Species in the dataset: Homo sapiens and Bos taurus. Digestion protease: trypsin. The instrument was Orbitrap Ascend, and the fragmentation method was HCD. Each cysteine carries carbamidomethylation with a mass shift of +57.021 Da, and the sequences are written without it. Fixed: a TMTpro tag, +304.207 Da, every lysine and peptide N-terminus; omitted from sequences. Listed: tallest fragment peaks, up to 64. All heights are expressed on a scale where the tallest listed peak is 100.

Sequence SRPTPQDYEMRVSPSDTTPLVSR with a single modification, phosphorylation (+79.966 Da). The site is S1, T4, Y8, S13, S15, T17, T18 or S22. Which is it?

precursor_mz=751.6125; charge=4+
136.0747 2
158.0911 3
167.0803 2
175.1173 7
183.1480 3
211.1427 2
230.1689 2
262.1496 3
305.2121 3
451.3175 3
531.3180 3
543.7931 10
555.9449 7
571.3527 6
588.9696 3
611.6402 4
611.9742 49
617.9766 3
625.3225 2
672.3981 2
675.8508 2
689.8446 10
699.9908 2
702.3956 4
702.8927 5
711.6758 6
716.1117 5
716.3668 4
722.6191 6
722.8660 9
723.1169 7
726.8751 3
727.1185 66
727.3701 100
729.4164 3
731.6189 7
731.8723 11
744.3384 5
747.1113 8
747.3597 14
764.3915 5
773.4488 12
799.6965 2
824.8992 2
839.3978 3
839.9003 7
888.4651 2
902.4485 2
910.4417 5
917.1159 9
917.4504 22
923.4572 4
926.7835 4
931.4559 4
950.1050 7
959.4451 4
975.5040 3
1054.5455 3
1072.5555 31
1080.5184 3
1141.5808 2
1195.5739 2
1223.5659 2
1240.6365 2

Evidence: y9 at 975.5040 and y10 at 1072.5555. Fits S13. Does not fit S15. For b16 3+ at 744.3384, y7 at 773.4488 and y10 at 1072.5555, S13 gives a match and placement on T17 gives none. The ion evidence from b11 3+ at 555.9449, b12 3+ at 588.9696 and b9 2+ at 689.8446 matches a modified S13 and not a modification on Y8. The site is S13, and the peptide is written SRPTPQDYEMRVS[Phospho]PSDTTPLVSR.

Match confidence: 0.99
Fragment annotation:
  136.0747 Y immonium
  158.0911 y1-NH3
  175.1173 y1
  183.1480 PL-CO internal
  211.1427 PL internal
  262.1496 y2
  305.2121 cleaved tag
  531.3180 b2-NH3
  543.7931 b7 2+
  555.9449 b11 3+
  571.3527 y5
  588.9696 b12 3+
  625.3225 b8 2+
  672.3981 y6
  689.8446 b9 2+
  727.1185 precursor-H3PO4 4+
  727.3701 precursor-H3PO4 4+ M+1
  729.4164 b4-NH3
  744.3384 b16 3+
  747.1113 precursor-H2O 4+
  747.3597 precursor-NH3 4+
  764.3915 y14-H3PO4 2+
  773.4488 y7
  824.8992 b11-NH3 2+
  888.4651 y8
  910.4417 y16-H3PO4 2+
  917.4504 b13-H3PO4 2+
  959.4451 y16 2+
  975.5040 y9
  1054.5455 y10-H2O
  1072.5555 y10
  1080.5184 y19-H3PO4 2+
  1141.5808 y11-H3PO4
  1240.6365 y12-H3PO4